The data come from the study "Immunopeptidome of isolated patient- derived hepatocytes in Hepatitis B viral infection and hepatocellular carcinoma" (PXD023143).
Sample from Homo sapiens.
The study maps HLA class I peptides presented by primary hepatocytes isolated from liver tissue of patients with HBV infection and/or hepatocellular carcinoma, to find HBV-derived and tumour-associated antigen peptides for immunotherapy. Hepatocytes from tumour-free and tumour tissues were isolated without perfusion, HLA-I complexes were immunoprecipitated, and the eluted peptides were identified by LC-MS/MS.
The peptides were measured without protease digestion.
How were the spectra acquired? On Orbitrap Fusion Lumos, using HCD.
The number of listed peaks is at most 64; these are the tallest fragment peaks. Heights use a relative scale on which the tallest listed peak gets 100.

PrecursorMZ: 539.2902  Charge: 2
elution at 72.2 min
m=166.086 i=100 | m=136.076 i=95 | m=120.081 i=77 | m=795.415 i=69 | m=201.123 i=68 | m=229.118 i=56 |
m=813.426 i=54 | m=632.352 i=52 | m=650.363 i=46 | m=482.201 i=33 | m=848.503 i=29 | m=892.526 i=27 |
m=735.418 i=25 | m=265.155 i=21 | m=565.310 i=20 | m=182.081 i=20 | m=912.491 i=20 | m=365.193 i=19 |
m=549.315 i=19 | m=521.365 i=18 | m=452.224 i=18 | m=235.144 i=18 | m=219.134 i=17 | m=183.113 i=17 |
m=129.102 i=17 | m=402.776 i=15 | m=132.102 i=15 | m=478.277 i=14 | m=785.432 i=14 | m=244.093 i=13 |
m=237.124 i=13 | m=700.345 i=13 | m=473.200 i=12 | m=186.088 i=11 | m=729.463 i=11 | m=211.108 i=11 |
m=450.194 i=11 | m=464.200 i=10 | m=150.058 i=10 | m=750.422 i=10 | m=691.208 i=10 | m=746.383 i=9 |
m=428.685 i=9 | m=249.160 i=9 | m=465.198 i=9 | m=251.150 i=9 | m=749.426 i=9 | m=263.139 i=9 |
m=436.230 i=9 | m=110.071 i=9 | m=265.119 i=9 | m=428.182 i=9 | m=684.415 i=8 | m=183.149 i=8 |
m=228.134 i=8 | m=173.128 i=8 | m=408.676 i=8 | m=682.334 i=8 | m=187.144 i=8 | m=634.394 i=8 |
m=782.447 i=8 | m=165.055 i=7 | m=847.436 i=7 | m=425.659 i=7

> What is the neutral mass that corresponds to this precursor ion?
The calculation (m/z − 1.00728) × 2 returns 1076.566 Da.

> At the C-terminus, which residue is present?
That is phenylalanine (F).

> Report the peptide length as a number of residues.
Peptide length = 9 residues.

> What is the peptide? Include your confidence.
IHNLATYVF
Estimated probability: 0.99
Could also be: none

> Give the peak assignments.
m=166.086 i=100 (y1) | m=136.076 i=95 (imm. Y) | m=120.081 i=77 (imm. F) | m=795.415 i=69 (b7-H2O) | m=201.123 i=68 (unassigned) | m=229.118 i=56 (unassigned) |
m=813.426 i=54 (b7) | m=632.352 i=52 (b6-H2O) | m=650.363 i=46 (b6) | m=482.201 i=33 (unassigned) | m=848.503 i=29 (unassigned) | m=892.526 i=27 (unassigned) |
m=735.418 i=25 (unassigned) | m=265.155 i=21 (y2) | m=565.310 i=20 (unassigned) | m=182.081 i=20 (unassigned) | m=912.491 i=20 (b8) | m=365.193 i=19 (b3) |
m=549.315 i=19 (b5) | m=521.365 i=18 (unassigned) | m=452.224 i=18 (unassigned) | m=235.144 i=18 (YV-CO internal) | m=219.134 i=17 (unassigned) | m=183.113 i=17 (unassigned) |
m=129.102 i=17 (unassigned) | m=402.776 i=15 (unassigned) | m=132.102 i=15 (unassigned) | m=478.277 i=14 (b4) | m=785.432 i=14 (a7) | m=244.093 i=13 (unassigned) |
m=237.124 i=13 (TY-CO internal) | m=700.345 i=13 (unassigned) | m=473.200 i=12 (unassigned) | m=186.088 i=11 (unassigned) | m=729.463 i=11 (unassigned) | m=211.108 i=11 (unassigned) |
m=450.194 i=11 (unassigned) | m=464.200 i=10 (unassigned) | m=150.058 i=10 (unassigned) | m=750.422 i=10 (unassigned) | m=691.208 i=10 (unassigned) | m=746.383 i=9 (unassigned) |
m=428.685 i=9 (unassigned) | m=249.160 i=9 (unassigned) | m=465.198 i=9 (unassigned) | m=251.150 i=9 (b2) | m=749.426 i=9 (unassigned) | m=263.139 i=9 (YV internal) |
m=436.230 i=9 (HNLA internal) | m=110.071 i=9 (imm. H) | m=265.119 i=9 (TY internal) | m=428.182 i=9 (unassigned) | m=684.415 i=8 (unassigned) | m=183.149 i=8 (unassigned) |
m=228.134 i=8 (NL internal) | m=173.128 i=8 (unassigned) | m=408.676 i=8 (unassigned) | m=682.334 i=8 (unassigned) | m=187.144 i=8 (unassigned) | m=634.394 i=8 (unassigned) |
m=782.447 i=8 (unassigned) | m=165.055 i=7 (unassigned) | m=847.436 i=7 (unassigned) | m=425.659 i=7 (unassigned)

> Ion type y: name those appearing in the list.
y1 and y2.

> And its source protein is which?
ORM1-like protein 2 (ORMDL2, Q53FV1), residues 55 to 63.

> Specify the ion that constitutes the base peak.
The ion y1 gives the peak at m/z 166.086; it corresponds to the last residue (F), charge 1+.

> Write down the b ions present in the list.
b2, b3, b4, b5, b6, b7 and b8.